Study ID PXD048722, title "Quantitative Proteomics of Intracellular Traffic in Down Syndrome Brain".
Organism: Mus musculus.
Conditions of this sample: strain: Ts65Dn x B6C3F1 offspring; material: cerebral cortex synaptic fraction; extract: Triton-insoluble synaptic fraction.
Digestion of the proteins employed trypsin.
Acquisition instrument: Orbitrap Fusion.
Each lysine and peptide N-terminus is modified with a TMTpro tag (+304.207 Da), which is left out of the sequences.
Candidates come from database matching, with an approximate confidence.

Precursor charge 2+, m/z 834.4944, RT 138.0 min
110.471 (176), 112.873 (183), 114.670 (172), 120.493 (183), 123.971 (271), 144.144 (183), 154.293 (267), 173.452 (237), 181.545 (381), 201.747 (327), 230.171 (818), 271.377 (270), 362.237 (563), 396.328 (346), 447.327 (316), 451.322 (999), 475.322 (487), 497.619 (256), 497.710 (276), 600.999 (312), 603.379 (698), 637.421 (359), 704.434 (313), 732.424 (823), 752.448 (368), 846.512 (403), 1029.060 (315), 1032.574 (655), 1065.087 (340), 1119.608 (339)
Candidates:
#1 GIQEIADSVK 0.99
PTMs: only the fixed ones; Calculated mass: 1666.9751 Da; Precursor mass error: -0.5 ppm; Share of listed intensity explained: 40%; Backbone bonds with an ion: 7 of 9; From protein: Pyruvate dehydrogenase protein X component, mitochondrial (Pdhx, Q8BKZ9); Protein positions: 385-394; Taxon: Mus musculus; Precursor neutral mass: 1666.974 Da
Marked peaks:
110.471 176 unassigned
112.873 183 unassigned
114.670 172 unassigned
120.493 183 unassigned
123.971 271 unassigned
144.144 183 unassigned
154.293 267 unassigned
173.452 237 unassigned
181.545 381 unassigned
201.747 327 unassigned
230.171 818 unassigned
271.377 270 unassigned
362.237 563 b1
396.328 346 unassigned
447.327 316 a2
451.322 999 y1
475.322 487 b2
497.619 256 unassigned
497.710 276 unassigned
600.999 312 unassigned
603.379 698 b3
637.421 359 y3
704.434 313 unassigned
732.424 823 b4
752.448 368 y4
846.512 403 unassigned
1029.060 315 unassigned
1032.574 655 unassigned
1065.087 340 unassigned
1119.608 339 unassigned